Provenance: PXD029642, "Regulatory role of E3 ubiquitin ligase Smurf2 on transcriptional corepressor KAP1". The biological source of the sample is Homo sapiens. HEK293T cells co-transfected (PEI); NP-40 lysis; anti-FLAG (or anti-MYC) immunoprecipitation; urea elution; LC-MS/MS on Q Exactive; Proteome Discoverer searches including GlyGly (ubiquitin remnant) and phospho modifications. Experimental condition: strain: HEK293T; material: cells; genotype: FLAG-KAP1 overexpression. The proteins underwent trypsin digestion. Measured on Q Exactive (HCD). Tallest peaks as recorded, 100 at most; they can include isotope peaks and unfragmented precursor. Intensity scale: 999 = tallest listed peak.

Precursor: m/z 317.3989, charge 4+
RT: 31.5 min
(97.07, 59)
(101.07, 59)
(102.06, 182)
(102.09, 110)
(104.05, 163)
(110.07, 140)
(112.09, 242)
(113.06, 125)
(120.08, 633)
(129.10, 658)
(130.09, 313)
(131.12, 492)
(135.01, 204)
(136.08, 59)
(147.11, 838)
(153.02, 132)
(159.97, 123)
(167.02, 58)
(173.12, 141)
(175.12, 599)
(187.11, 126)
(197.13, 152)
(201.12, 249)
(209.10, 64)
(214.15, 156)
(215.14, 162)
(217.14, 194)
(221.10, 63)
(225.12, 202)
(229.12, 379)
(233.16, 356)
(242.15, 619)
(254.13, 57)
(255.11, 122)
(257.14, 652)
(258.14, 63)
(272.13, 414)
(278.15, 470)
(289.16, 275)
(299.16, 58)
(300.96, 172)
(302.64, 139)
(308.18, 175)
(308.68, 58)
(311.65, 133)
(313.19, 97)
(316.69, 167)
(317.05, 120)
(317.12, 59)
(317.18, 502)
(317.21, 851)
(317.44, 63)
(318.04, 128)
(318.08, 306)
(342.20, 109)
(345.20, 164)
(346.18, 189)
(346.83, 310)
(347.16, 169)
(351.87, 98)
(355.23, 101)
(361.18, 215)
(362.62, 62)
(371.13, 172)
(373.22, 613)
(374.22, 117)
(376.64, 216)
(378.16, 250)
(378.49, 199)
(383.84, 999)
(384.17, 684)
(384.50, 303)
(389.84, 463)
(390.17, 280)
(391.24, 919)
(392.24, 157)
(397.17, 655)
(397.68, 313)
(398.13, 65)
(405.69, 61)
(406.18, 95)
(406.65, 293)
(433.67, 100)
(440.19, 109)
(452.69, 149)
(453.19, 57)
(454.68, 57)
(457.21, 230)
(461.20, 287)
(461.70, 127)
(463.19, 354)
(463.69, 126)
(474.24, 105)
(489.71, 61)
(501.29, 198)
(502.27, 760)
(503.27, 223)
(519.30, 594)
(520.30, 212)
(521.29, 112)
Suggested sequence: VEIIANDQGNR + a calcium ion in place of two protons (+37.947 Da) (site open) [low]; alternatively VEILANDQGNR and a calcium ion in place of two protons (+37.947 Da), position not fixed by the fragments [low]
Precursor neutral mass: 1265.566 Da
Peak assignments under the best match: y(1) = 175.12, y(2)-NH3 = 272.13, b(2) = 229.12, y(8)++ = 463.19, y(7)++ = 406.65, y(2) = 289.16, a(2) = 201.12, imm. R-NH3 = 112.09, y(4)-NH3 = 457.21, y(3) = 346.18, imm. E = 102.06, y(6)++ = 371.13, y(8)++ iso1 = 463.69, b(3) = 342.20, y(4) = 474.24, y(7)-NH3++ = 398.13, y(6)-NH3++ = 362.62, imm. Q = 101.07, y(8)-NH3++ = 454.68